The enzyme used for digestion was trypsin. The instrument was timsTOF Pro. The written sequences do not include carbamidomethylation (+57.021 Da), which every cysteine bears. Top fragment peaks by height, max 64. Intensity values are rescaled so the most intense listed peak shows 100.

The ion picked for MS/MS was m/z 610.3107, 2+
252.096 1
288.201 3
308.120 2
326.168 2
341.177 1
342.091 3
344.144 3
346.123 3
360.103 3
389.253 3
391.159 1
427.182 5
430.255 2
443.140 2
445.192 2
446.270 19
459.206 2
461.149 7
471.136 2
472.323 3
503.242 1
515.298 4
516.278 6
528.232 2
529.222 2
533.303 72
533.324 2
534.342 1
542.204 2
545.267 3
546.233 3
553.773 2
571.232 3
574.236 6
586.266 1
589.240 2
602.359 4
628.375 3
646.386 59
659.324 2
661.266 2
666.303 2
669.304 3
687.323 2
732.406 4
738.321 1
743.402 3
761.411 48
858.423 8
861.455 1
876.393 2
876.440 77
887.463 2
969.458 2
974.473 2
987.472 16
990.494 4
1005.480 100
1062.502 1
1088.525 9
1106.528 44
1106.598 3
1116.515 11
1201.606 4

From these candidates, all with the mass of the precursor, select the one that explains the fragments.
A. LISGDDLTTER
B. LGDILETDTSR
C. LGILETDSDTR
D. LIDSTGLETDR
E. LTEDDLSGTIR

Answer: E

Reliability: 99%
Annotated peaks: [(288.201, "y2"), (389.253, "y3"), (446.270, "y4"), (533.303, "y5"), (646.386, "y6"), (761.411, "y7"), (876.440, "y8"), (1005.480, "y9"), (503.242, "y9++"), (1106.528, "y10"), (553.773, "y10++"), (459.206, "b4"), (574.236, "b5"), (687.323, "b6"), (515.298, "y5-H2O"), (516.278, "y5-NH3"), (628.375, "y6-H2O"), (743.402, "y7-H2O"), (858.423, "y8-H2O"), (987.472, "y9-H2O"), (1088.525, "y10-H2O"), (326.168, "b3-H2O"), (669.304, "b6-H2O"), (659.324, "a6"), (342.091, "int EDD-H2O"), (344.144, "int DDL"), (346.123, "int TED"), (360.103, "int EDD"), (461.149, "int TEDD")]